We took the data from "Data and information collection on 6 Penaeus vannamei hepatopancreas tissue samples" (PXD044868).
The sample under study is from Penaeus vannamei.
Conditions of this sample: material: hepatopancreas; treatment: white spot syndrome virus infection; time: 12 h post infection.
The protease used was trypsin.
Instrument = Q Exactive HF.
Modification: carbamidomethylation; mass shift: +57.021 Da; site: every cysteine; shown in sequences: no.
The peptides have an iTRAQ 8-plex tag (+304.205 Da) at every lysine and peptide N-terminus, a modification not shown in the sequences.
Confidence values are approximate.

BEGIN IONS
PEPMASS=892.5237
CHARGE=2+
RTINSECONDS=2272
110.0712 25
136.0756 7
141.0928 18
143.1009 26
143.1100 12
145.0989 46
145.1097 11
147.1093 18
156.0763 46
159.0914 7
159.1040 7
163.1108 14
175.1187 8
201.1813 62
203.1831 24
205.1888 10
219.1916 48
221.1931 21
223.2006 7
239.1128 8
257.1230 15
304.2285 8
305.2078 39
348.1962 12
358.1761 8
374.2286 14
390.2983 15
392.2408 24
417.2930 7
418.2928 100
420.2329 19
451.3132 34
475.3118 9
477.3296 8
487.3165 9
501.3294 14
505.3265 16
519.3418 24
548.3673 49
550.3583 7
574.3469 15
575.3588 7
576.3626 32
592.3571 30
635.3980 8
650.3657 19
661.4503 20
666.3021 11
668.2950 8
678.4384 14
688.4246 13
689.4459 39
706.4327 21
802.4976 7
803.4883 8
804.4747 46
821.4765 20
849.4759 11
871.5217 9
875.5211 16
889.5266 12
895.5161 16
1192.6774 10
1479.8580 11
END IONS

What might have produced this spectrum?
1) SLSPLSPYSPK [very strong]

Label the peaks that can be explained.
immonium Y at 136.0756; b1 at 392.2408; y1 at 451.3132; a2 at 477.3296; b2-H2O at 487.3165; b2 at 505.3265; y2 at 548.3673; b3-H2O at 574.3469; b3 at 592.3571; y3 at 635.3980; b5 at 802.4976; b6-H2O at 871.5217; b6 at 889.5266; y5 at 895.5161; y8 at 1192.6774

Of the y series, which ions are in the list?
y1, y2, y3, y5 and y8.